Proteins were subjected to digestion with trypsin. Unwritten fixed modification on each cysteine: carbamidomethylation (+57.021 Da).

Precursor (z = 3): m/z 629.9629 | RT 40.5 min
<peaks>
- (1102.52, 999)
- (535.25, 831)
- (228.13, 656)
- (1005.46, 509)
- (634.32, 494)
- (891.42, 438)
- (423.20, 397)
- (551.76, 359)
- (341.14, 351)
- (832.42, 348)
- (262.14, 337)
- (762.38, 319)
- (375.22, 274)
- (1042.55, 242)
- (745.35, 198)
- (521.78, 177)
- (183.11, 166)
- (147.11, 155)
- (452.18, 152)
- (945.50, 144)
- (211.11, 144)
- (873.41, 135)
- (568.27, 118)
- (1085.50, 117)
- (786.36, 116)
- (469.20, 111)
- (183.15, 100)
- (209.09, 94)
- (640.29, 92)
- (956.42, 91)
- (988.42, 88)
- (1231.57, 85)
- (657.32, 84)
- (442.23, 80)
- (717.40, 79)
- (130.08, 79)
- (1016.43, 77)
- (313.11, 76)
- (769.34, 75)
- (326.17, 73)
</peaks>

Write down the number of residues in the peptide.
Its length is 17 residues.

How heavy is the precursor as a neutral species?
1886.867 Da. Working: subtract the proton mass 1.00728 from the m/z, then multiply by 3.

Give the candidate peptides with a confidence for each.
LNVDGSAEPNEQVCLDK
Estimated confidence: 99%

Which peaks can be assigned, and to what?
147.11 -> y1; 262.14 -> y2; 375.22 -> y3; 535.25 -> y4; 634.32 -> y5; 762.38 -> y6; 891.42 -> y7; 1005.46 -> y8; 1102.52 -> y9; 551.76 -> y9^2; 1231.57 -> y10; 228.13 -> b2; 442.23 -> b4; 657.32 -> b7; 786.36 -> b8; 130.08 -> y1-NH3; 745.35 -> y6-NH3; 873.41 -> y7-H2O; 988.42 -> y8-NH3; 1085.50 -> y9-NH3; 211.11 -> b2-NH3; 568.27 -> b6-H2O; 640.29 -> b7-NH3; 769.34 -> b8-NH3; 341.14 -> EPN internal; 469.20 -> PNEQ internal

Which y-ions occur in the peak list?
y1, y2, y3, y4, y5, y6, y7, y8, y9 and y10.

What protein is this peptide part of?
HPt domain-containing protein (SMACR_06235, A0A8S8ZMH7), residues 111 to 127.

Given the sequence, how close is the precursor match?
The m/z calculates to 629.9633, so the error is -0.6 ppm.

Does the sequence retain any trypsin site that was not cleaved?
No, none.